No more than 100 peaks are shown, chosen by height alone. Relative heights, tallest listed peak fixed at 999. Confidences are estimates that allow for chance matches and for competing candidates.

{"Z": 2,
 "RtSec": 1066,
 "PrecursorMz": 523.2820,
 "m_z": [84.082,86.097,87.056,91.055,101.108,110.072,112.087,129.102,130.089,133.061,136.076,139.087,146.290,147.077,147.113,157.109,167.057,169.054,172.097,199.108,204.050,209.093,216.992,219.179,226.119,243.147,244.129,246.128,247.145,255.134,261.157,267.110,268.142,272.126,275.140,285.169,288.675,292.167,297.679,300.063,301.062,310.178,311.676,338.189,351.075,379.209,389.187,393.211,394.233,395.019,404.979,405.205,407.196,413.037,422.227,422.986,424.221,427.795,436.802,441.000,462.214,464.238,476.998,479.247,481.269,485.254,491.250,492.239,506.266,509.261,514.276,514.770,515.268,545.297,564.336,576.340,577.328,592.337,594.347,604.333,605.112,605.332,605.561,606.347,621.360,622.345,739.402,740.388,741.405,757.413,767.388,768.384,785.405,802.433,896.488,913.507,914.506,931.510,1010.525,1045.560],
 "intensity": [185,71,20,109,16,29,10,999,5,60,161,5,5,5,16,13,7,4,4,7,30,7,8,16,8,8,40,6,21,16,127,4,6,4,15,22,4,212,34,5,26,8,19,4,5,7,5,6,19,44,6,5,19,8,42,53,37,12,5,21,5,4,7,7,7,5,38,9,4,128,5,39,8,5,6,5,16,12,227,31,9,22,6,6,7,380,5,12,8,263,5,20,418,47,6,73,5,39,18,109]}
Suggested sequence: RQHSIYKN - 0.99
Modified residues: none
Bonds covered: 6 of 7
Protein: E3 ubiquitin-protein ligase NEDD4-like (NEDD4L, Q96PU5)
Position in protein: 864-871
Neutral mass: 1044.549 Da
Stretches of unproven order: R1-Q2
Peak annotations:
84.082,imm(K-NH3)
86.097,imm(L/I)
87.056,imm(N)
101.108,imm(K)
110.072,imm(H)
112.087,imm(R-NH3)
133.061,y1
136.076,imm(Y)
243.147,y2-H2O
244.129,y2-NH3
246.128,b4-H2O²⁺
255.134,b4²⁺
261.157,y2
268.142,b2-NH3
285.169,b2
292.167,int. YK
311.676,b5²⁺
393.211,b6²⁺
394.233,a3
405.205,b3-NH3
407.196,y3-NH3
422.227,b3
424.221,y3
481.269,a4
491.250,b4-H2O
509.261,b4
514.276,prec-H2O²⁺
514.770,prec-NH3²⁺
515.268,prec-NH3²⁺ iso1
594.347,a5
604.333,b5-H2O
605.332,b5-H2O iso1
622.345,b5
757.413,a6
768.384,b6-NH3
785.405,b6
913.507,b7
914.506,b7 iso1
1045.560,prec

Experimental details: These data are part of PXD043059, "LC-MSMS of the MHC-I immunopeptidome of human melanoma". The origin of the sample is Homo sapiens. Sample details: extract: MHC class I immunoprecipitated peptides. Enzyme: none (no digestion step). The measurements were made on orbitrap.